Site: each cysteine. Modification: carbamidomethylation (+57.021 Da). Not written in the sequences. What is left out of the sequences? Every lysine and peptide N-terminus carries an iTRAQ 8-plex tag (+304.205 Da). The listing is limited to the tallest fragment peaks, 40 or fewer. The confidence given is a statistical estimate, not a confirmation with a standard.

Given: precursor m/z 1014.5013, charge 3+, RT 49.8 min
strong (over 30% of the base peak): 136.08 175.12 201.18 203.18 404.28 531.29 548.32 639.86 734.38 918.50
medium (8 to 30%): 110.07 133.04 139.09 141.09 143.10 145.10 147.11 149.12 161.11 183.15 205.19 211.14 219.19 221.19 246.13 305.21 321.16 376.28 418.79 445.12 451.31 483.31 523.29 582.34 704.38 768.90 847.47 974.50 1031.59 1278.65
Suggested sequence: VKEM(ox)DDEEYSCIALGEPLYR, probability 99%
Chemical formula: C118[13C]14H209N31[15N]2O44S2
Calculated monoisotopic mass: 3040.4983 Da
Bond coverage: 10 of 19
Source protein: PRKCA-binding protein (Pick1, Q9EP80)
Observed mass: 3040.482 Da
Residues the ladder does not order: M4-Y9, S10-C11, G15-E16, P17-Y19
Peak identities: 175.12 y1; 548.32 y4; 734.38 y6; 847.47 y7; 918.50 y8; 1031.59 y9; 1278.65 y11; 404.28 b1; 418.79 b2²⁺; 483.31 b3²⁺; 321.16 y2-NH3; 531.29 y4-NH3; 376.28 a1; 183.15 int(PL-CO); 211.14 int(PL); 133.04 imm C(cam); 136.08 imm Y; 305.21 whole tag

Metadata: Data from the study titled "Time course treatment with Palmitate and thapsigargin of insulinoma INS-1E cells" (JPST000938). Origin (species): Rattus rattus. The digestion used trypsin. Spectra from LTQ Orbitrap Velos, fragmentation method HCD.